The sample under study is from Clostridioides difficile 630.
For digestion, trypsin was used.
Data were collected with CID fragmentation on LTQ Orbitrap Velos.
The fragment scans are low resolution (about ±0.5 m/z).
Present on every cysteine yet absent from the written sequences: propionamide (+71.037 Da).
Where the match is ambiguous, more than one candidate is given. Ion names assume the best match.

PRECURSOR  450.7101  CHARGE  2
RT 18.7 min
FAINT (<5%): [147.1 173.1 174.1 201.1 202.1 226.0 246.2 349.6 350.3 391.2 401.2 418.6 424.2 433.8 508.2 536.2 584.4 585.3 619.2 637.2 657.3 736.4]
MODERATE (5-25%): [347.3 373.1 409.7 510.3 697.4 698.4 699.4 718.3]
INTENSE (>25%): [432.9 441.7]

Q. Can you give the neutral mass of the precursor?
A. That works out to 899.406 Da: (m/z − 1.00728) × 2.

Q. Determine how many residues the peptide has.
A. The peptide has 7 residues.

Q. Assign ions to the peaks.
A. y1 (147.1), y2 (246.2), y3 (347.3), b3-H2O (373.1), p-H2O 2+ (441.7), y4 (510.3), b4-H2O (536.2), b5-H2O (637.2), y5 (657.3)

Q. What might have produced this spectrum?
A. ENM[+15.9949]YTVK (confident, 99%)

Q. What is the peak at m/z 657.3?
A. mz=657.3; ion=y5; description=the last 5 residues (MYTVK), charge 1+